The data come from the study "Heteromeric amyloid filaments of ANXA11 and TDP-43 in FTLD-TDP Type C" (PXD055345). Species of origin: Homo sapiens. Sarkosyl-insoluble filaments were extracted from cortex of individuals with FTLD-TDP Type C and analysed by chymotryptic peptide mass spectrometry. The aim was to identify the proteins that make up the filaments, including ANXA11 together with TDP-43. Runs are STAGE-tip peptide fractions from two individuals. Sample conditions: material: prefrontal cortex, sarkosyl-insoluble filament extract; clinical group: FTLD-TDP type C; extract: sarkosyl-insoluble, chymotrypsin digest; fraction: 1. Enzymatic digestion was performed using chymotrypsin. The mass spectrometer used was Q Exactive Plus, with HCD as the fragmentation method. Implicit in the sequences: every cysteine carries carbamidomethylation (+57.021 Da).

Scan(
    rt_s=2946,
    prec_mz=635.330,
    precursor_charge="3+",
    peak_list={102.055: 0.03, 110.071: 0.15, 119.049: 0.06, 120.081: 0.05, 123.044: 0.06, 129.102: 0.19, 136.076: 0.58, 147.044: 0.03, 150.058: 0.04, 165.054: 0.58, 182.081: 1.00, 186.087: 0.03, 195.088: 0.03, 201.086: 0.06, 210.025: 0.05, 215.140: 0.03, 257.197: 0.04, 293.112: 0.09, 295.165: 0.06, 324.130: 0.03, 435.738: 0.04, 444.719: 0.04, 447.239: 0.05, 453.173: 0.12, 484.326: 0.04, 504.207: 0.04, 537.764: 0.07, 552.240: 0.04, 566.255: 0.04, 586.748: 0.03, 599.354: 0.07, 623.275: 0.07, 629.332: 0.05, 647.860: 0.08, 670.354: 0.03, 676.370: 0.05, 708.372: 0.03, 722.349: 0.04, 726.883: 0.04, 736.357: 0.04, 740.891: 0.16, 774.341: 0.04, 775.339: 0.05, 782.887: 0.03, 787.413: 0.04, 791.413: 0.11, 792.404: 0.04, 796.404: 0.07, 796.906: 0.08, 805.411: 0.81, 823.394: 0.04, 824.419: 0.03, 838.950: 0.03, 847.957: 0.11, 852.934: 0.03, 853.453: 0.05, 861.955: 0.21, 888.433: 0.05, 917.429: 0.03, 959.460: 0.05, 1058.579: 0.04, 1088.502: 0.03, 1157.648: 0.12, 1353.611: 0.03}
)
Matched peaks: y_1 at 182.081; y_2 at 295.165; y_8 at 917.429; y_16²⁺ at 888.433; b_2 at 257.197; b_2²⁺ at 129.102; b_4 at 484.326; b_5 at 599.354; b_10 at 1058.579; b_11 at 1157.648; b_12²⁺ at 647.860; b_13²⁺ at 676.370; b_14²⁺ at 740.891; b_15²⁺ at 805.411; b_16²⁺ at 861.955; b_8-H2O²⁺ at 435.738; b_15-H2O²⁺ at 796.404; b_15-NH3²⁺ at 796.906; prec-H2O³⁺ at 629.332; int. HG at 195.088; int. HGE at 324.130; int. HGEE at 453.173; immonium E at 102.055; immonium H at 110.071; immonium Y at 136.076
Peptide call: KKNLDSTTVAVHGEEIY, probability 99%
PTMs: none
Theoretical neutral mass: 1902.9687 Da
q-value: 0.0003
Protein: Cysteine and glycine-rich protein 1 (CSRP1, P21291)
Measured neutral mass: 1902.968 Da
Residues the ladder does not order: N3-L4, S6-V9